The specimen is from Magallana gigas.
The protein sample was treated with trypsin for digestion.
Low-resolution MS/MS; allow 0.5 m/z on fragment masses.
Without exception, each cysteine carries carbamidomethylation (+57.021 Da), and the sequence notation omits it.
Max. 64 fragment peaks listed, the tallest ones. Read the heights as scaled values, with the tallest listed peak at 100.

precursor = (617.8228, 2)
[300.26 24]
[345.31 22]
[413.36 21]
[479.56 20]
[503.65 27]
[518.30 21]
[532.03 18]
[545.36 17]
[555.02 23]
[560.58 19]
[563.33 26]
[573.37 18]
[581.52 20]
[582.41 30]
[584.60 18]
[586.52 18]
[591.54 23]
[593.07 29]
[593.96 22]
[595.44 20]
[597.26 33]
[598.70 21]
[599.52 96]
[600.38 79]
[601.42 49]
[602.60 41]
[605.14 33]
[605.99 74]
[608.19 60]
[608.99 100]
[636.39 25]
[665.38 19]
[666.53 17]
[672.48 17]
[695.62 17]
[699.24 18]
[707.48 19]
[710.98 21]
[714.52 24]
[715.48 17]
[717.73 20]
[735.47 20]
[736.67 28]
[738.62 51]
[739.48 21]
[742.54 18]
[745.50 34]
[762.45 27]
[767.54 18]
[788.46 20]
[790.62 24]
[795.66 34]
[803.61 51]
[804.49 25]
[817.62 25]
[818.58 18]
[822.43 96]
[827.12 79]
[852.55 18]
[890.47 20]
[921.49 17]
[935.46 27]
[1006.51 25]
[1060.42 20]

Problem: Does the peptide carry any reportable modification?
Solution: Nope.

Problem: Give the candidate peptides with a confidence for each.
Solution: DIAIDAYQGIR
How sure: 99%

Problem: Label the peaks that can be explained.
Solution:
* 345.31 = y(3)
* 636.39 = y(5)
* 707.48 = y(6)
* 822.43 = y(7)
* 935.46 = y(8)
* 1006.51 = y(9)
* 560.58 = y(10) 2+
* 300.26 = b(3)
* 413.36 = b(4)
* 599.52 = b(6)
* 762.45 = b(7)
* 890.47 = b(8)
* 1060.42 = b(10)
* 608.99 = parent-H2O 2+

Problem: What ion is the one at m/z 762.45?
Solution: Peak at m/z 762.45, assigned b(7): the first 7 residues (DIAIDAY), charge 1+.

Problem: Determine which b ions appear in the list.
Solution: b3, b4, b6, b7, b8 and b10.

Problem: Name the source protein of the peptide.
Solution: Phospholipid/glycerol acyltransferase domain-containing protein (A0A8W8MNY9), residues 95 to 105; number of other genes with the same peptide: 1.